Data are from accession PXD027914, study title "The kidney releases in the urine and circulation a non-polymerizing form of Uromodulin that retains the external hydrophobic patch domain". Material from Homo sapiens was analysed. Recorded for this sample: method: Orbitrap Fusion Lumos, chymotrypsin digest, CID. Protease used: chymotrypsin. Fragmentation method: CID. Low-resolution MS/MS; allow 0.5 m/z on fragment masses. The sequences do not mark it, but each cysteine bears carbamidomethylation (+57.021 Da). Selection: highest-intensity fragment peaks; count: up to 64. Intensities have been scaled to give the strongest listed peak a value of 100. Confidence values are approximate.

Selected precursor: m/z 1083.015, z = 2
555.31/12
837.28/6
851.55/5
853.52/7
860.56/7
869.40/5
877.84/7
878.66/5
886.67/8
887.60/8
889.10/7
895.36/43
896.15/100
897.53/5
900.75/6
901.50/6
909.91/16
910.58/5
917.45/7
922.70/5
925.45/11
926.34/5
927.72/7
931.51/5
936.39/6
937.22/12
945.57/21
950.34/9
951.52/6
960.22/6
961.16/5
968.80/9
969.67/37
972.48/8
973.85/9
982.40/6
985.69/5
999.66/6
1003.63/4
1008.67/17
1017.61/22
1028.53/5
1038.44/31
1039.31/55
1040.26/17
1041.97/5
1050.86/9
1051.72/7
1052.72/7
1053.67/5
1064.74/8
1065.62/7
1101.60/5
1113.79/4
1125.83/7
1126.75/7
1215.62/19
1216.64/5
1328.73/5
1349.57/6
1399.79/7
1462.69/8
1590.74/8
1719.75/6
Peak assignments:
972.48	y9+
1101.60	y10+ +E
1215.62	y11+ +N
1328.73	y12+ +I
1399.79	y13+ +A
837.28	b7+
950.34	b8+ +I
1349.57	b11+ +NER
1462.69	b12+ +I
1590.74	b13+ +Q
1719.75	b14+ +E
909.91	b15++ +V
945.57	b16++ +A
973.85	b17++ +G
1017.61	b18++ or y18-H2O++
951.52	b8+ iso1
1216.64	y11+ iso1
Peptide: LCSM(+15.99)EEAINERIQEVAGSL
Assignment confidence: almost certain
Modified residues: oxidation on M4
Molecular formula: C88H149N25O34S2
Calculated mass: 2164.0140 Da
Bond coverage: 12 of 18
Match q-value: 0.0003
Taxon: Homo sapiens
Precursor neutral mass: 2164.015 Da
Cleavage: one end was not made by the enzyme